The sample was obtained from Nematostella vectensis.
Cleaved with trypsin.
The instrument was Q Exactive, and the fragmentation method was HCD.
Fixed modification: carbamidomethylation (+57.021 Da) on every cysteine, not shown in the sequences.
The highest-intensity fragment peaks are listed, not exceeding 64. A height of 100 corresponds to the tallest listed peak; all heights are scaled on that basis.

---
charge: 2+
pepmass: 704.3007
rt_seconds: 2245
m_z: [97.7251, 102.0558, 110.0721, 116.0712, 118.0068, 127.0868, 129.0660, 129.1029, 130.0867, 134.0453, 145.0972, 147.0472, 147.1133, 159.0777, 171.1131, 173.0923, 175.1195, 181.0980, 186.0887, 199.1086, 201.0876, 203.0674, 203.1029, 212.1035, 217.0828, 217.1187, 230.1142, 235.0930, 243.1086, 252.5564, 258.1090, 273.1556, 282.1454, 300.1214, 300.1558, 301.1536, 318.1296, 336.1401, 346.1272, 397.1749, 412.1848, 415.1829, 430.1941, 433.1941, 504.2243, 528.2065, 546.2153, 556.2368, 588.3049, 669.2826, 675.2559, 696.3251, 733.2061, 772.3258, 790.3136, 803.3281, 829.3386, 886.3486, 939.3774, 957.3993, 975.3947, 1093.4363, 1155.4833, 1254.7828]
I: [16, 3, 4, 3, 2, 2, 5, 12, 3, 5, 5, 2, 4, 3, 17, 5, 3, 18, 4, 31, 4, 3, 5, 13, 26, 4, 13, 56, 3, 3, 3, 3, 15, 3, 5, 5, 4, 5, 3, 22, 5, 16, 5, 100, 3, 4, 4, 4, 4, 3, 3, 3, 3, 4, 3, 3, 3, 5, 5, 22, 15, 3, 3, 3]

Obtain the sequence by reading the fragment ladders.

For precursor m/z 704.3007 and charge 2+: neutral mass 1406.587 Da.

The y-ion series, read from the C-terminus, with a start of 19.018 (water plus a proton):
y1 134.0453: +115.0275 = D
y2 235.0930: +101.0477 = T
y3 336.1401: +101.0471 = T
y4 433.1941: +97.0540 = P
y5 504.2243: +71.0302 = A
Delta mass, final y ion to intact peptide (MH+): 903.37 = a stretch of undetermined residues

b ladder as read from the N-terminus, with a proton (1.007) as the base:
b2 173.0923: +172.0850 = maybe A + T; order not shown
b3 230.1142: +57.0219 = G
b4 301.1536: +71.0394 = A
b5 430.1941: +129.0405 = E
b? 790.3136: +360.1195 = a stretch of undetermined residues
b? 975.3947: +185.0811 = maybe A + N, or G + Q; order not shown

Between the cleavages of b 790.3136 and y 504.2243, by the precursor mass: 114.06 = a stretch of undetermined residues

Together the steps give <172.0850>GAE<360.1195><114.06>APTTD, with each open stretch written as its mass.

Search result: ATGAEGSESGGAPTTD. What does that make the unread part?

AT weighs 172.085, for the gap of 172.0850.
GSES weighs 360.128, for the gap of 360.1195.
GG weighs 114.043, for the gap of 114.06.
The whole peptide comes to 1406.580 Da, against 1406.587 measured.

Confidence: 99%
Matched peaks: 102.0558 [immonium E], 129.0660 [internal GA], 134.0453 [y1], 145.0972 [a2], 159.0777 [internal TG], 171.1131 [internal PT-CO], 173.0923 [b2], 181.0980 [internal PT-H2O], 186.0887 [internal GGA], 199.1086 [internal PT], 201.0876 [internal AE], 203.1029 [internal TT], 212.1035 [b3-H2O], 217.0828 [y2-H2O], 230.1142 [b3], 235.0930 [y2], 258.1090 [internal GAE], 273.1556 [a4], 282.1454 [internal PTT-H2O], 300.1558 [internal PTT], 301.1536 [b4], 318.1296 [y3-H2O], 336.1401 [y3], 412.1848 [b5-H2O], 415.1829 [y4-H2O], 430.1941 [b5], 433.1941 [y4], 504.2243 [y5], 556.2368 [b7-H2O], 790.3136 [b9], 829.3386 [b10-H2O], 886.3486 [b11-H2O], 957.3993 [b12-H2O], 975.3947 [b12], 1155.4833 [b14-H2O]